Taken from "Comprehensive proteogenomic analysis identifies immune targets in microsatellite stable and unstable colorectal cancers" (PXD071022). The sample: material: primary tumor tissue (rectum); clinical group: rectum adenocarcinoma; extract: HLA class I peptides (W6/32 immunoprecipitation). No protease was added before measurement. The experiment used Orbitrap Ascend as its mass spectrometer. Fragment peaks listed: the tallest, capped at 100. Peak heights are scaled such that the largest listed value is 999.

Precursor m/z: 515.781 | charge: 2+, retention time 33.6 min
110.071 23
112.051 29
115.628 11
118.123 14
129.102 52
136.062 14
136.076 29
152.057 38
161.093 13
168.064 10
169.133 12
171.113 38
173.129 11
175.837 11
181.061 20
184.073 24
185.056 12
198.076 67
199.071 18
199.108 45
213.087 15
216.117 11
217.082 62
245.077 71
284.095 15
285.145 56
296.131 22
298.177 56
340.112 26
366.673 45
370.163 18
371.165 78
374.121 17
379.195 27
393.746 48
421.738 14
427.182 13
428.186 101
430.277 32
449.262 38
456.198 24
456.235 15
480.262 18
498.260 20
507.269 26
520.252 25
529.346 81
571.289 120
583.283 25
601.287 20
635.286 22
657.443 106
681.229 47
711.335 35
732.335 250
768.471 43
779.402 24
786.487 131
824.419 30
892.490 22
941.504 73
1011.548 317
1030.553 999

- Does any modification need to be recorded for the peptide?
  No reportable modification.

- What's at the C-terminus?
  A = alanine.

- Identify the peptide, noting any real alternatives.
  DEEKVRIAA
Confidence in the match: confident, 99%

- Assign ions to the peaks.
  y2 at 161.093, y4 at 430.277, y5 at 529.346, y6 at 657.443, y7 at 786.487, y7++ at 393.746, b2 at 245.077, b3 at 374.121, b5 at 601.287, b6++ at 379.195, b8 at 941.504, y7-H2O at 768.471, y8-H2O++ at 449.262, a2 at 217.082, prec-NH3++ at 507.269, prec at 1030.553